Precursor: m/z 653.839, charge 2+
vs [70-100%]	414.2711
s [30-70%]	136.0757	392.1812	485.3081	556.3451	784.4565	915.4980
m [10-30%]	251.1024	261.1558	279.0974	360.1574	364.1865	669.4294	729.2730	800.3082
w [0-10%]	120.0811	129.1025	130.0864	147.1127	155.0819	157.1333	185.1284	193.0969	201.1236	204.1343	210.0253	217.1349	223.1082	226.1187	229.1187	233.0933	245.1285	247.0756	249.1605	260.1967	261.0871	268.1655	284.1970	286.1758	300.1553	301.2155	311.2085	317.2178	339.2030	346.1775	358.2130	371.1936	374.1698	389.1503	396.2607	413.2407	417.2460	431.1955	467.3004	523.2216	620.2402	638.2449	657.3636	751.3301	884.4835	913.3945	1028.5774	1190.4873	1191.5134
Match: (fo)-SYIMDIAAPGLK
Chance of being right: 70%
Not ruled out: S(fo)YIMDIAAPGLK 20%
Too few site-determining ions to place the modification firmly.
Taxon: Segatella baroniae; Precursor neutral mass: 1305.663 Da
Peaks accounted for, assuming the first:
mz,ion
147.1127,y1+
260.1967,y2+
317.2178,y3+
414.2711,y4+
485.3081,y5+
556.3451,y6+
669.4294,y7+
784.4565,y8+
915.4980,y9+
1028.5774,y10+
279.0974,b2+
392.1812,b3+
523.2216,b4+
638.2449,b5+
751.3301,b6+
129.1025,y1-H2O+
130.0864,y1-NH3+
396.2607,y4-H2O+
261.0871,b2-H2O+
374.1698,b3-H2O+
620.2402,b5-H2O+
251.1024,a2+
364.1865,a3+
155.0819,internal-PG
157.1333,internal-IA-CO
185.1284,internal-IA
201.1236,internal-DI-CO
226.1187,internal-APG
229.1187,internal-DI
247.0756,internal-MD
268.1655,internal-PGL
300.1553,internal-DIA
339.2030,internal-APGL
360.1574,internal-IMD
371.1936,internal-DIAA
431.1955,internal-MDIA
136.0757,imm(Y)

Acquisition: Derived from Segatella baroniae B14. Protein extraction, SDS-PAGE, in-gel tryptic digest, STAGE tips; nano-LC (C18, 110 min gradient) on Q Exactive HF-X, label-free quantification with MaxQuant. Experimental condition: strain: B14; material: cells; medium: M2-B. The proteins had been digested by trypsin. Peptide fragmentation: HCD.